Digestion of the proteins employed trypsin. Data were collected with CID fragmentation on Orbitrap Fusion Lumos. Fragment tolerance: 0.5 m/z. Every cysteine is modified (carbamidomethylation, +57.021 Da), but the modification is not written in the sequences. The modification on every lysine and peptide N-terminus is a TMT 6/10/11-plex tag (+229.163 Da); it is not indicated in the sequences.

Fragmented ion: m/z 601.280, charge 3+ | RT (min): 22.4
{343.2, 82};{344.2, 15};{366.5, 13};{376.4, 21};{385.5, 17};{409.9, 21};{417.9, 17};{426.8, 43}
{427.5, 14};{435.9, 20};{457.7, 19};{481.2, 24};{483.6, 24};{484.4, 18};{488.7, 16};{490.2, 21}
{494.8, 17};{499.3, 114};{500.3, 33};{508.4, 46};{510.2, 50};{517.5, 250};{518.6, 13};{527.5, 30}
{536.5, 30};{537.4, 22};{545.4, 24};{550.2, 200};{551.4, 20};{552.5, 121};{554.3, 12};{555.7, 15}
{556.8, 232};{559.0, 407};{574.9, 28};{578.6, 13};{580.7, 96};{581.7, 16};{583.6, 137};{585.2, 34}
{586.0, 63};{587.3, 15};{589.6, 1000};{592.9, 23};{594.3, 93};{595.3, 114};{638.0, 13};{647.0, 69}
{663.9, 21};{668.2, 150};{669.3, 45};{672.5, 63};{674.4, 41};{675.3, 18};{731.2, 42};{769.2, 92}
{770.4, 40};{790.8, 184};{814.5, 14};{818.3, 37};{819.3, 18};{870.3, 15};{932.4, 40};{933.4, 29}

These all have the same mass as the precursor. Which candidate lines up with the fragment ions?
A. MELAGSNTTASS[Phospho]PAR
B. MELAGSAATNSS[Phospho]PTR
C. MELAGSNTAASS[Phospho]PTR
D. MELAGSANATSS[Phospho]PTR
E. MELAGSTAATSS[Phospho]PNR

A, namely MELAGSNTTASS[Phospho]PAR. Count of matched b and y ions: 13 for A, 5 for B, 10 for C, 5 for D and 5 for E.

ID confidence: probable, 85%
Fragment assignments: 343.2: y3, 490.2: b2, 499.3: y5-H3PO4, 500.3: y5-H3PO4 M+1, 510.2: y4, 517.5: b8(2+), 559.0: b9-H2O(2+), 594.3: b10-H2O(2+), 595.3: p-H2O(3+), 668.2: y6, 669.3: y6 M+1, 672.5: y14-H3PO4(2+), 674.4: b4, 675.3: b4 M+1, 769.2: y7, 770.4: y7 M+1, 932.4: b7, 933.4: b7 M+1